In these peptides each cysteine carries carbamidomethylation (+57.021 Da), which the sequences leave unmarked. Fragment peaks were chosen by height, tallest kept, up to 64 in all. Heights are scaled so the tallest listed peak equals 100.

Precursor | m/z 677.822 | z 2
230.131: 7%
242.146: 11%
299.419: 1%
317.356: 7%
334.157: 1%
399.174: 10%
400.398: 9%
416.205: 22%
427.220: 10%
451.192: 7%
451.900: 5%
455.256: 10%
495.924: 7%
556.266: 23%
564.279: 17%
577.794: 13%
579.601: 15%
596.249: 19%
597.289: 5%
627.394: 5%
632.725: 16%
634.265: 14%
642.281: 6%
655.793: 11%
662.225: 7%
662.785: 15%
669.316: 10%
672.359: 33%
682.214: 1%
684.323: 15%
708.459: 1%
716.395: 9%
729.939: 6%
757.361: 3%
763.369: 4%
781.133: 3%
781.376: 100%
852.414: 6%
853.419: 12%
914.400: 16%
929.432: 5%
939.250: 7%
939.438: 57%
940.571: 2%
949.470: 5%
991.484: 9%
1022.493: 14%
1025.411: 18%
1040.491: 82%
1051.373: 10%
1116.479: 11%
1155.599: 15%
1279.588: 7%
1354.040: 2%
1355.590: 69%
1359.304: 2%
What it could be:
- SNITSAPSSSFTR (0.99)
Explained intensity: 44%
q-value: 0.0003
Source protein: LysM domain-containing protein (PDIGIT_LOCUS10204, A0A9W4UJ28)
Protein's organism: Periconia digitata
Observed mass: 1353.629 Da
Peaks accounted for: 597.289 (y5) | 684.323 (y6) | 781.376 (y7) | 852.414 (y8) | 939.438 (y9) | 1040.491 (y10) | 416.205 (b4) | 334.157 (y6-NH3 2+) | 763.369 (y7-H2O) | 1022.493 (y10-H2O) | 556.266 (b6-H2O) | 914.400 (b10-H2O) | 669.316 (prec-NH3 2+)

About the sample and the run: The material is from Periconia digitata. Cleaved with trypsin. Which instrument? timsTOF Pro.